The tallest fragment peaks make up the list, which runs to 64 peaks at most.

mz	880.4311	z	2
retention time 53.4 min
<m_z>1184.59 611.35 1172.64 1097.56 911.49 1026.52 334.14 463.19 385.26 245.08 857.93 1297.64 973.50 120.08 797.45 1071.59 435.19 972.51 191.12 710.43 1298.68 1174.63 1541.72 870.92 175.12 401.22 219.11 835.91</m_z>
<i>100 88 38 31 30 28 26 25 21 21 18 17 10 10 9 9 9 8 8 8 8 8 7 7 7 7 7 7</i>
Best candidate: AFDEISADNSVPEPLR - very strong
Modifications: none | Formula: C76H118N20O28 | Theoretical neutral mass: 1758.8424 Da | Mass error: +3.0 ppm | Source protein: Ancillary SecYEG translocon subunit (BruAb1_0400, Q57EY7) | Position in protein: 116-131 | Measured neutral mass: 1758.848 Da | Stretches of unproven order: A1-F2, P12-E13, P14-L15
Identified fragments:
mz,ion
120.08,F immonium
175.12,y1
191.12,a2
219.11,b2
245.08,int DE
334.14,b3
385.26,y3
463.19,b4
611.35,y5
710.43,y6
797.45,y7
835.91,y15-H2O²⁺
911.49,y8
1026.52,y9
1097.56,y10
1184.59,y11
1541.72,y14

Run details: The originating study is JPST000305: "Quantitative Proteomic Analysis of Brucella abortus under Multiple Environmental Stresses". Species of origin: Brucella abortus. Protease: trypsin. The instrument in this experiment was Q Exactive.